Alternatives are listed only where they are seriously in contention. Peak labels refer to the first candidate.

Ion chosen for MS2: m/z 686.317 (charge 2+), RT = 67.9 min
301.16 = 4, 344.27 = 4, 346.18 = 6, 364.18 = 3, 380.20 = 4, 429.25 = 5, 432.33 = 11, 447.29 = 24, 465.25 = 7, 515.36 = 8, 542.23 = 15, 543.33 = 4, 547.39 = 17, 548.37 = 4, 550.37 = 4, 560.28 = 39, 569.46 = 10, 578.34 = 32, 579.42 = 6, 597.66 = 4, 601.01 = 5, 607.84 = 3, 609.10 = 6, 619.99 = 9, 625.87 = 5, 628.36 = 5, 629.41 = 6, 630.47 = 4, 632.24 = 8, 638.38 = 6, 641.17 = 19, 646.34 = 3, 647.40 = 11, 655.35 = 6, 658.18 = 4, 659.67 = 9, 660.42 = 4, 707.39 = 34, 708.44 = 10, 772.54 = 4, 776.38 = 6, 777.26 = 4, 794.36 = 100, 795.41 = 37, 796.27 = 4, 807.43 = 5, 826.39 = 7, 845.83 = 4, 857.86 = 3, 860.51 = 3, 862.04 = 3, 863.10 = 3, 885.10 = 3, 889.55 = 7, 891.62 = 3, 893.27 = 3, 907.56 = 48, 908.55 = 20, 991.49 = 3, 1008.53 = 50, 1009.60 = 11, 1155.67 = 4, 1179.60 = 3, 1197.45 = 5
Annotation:
y4+	432.33
y5+ +D	547.39
y6+ +C[Carbamidomethyl]	707.39
y7+ +S	794.36
y8+ +L	907.56
y9+ +T	1008.53
y10+ +F	1155.67
b3+ +N[Deamidated]TF	364.18
b4+ +T	465.25
b5+ +L	578.34
y7-H2O+	776.38
y8-H2O+	889.55
y9-NH3+	991.49
y10-H2O++	569.46
y11-H2O++	619.99
b3-H2O+	346.18
b4-H2O+	447.29
b5-H2O+	560.28
b6-H2O+	647.40
b7-H2O+	807.43
b11-H2O+	1179.60
a5+	550.37
y5+ iso1	548.37
b5+ iso1	579.42
y6+ iso1	708.44
y7+ iso1	795.41
y8+ iso1	908.55
y9+ iso1	1009.60
Best hit: N[Deamidated]TFTLSC[Carbamidomethyl]DGSLR
Assignment confidence: almost certain
Modified residues: deamidation on N1 and carbamidomethylation on C7
Formula: C56H90N16O22S
Calculated mass: 1370.6136 Da
Cleavages seen: 7 of 11
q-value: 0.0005
Protein match: Apolipoprotein B-100 (APOB, P04114)
Protein positions: 1416-1427
Taxon: Homo sapiens
Neutral mass: 1370.619 Da
Residues whose order the peaks leave open: N1-T2, G9-R12

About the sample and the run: Origin (species): Homo sapiens. Plasma immunodepleted of 14 abundant proteins (MARS-14), acetone precipitated, S-Trap trypsin digestion; nanoLC (125 min gradient, C18) on Orbitrap Elite, label-free quantification with MaxQuant. Sample details: material: blood plasma, immunodepleted of 14 abundant proteins. The digesting enzyme was trypsin. MS instrument: LTQ Orbitrap Elite | fragmentation: CID. Expect fragment mass errors of up to 0.5 m/z.